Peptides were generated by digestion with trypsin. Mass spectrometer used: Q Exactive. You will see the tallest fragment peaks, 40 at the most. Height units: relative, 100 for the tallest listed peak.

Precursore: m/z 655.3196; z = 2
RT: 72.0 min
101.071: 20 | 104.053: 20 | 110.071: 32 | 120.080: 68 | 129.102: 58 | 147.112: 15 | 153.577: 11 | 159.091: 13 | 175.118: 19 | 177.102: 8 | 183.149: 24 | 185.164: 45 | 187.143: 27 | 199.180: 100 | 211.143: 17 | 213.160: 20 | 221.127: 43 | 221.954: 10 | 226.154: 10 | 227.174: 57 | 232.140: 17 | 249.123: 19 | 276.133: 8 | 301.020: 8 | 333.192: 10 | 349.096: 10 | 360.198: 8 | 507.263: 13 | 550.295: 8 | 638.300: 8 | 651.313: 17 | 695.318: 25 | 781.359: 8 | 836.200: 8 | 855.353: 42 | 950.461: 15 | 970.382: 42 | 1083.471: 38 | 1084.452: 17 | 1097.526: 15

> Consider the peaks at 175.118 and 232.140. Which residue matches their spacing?
Gap of 57.022 observed, consistent with residue mass 57.021 for glycine (G).

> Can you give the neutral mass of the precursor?
In daltons, 1308.625, from (m/z − 1.00728) × 2.

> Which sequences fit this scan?
LLLDC[Carbamidomethyl]GMFQGR
Confidence: 0.99
Not ruled out: none close

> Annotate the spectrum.
  101.071 imm. Q
  104.053 imm. M
  120.080 imm. F
  175.118 y(1)
  199.180 a(2)
  227.174 b(2)
  232.140 y(2)
  276.133 FQ internal
  349.096 C[Carbamidomethyl]GM internal
  360.198 y(3)
  507.263 y(4)
  638.300 y(5)
  695.318 y(6)
  855.353 y(7)
  950.461 b(8)
  970.382 y(8)
  1083.471 y(9)

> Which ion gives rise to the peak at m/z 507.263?
That's y(4) at m/z 507.263, in other words the last 4 residues (FQGR), charge 1+.

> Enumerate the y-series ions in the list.
y1, y2, y3, y4, y5, y6, y7, y8 and y9.

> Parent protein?
Putative RNA-metabolising metallo-beta-lactamase (NITMOv2_0242, A0A0K2G6T0), residues 26 to 36.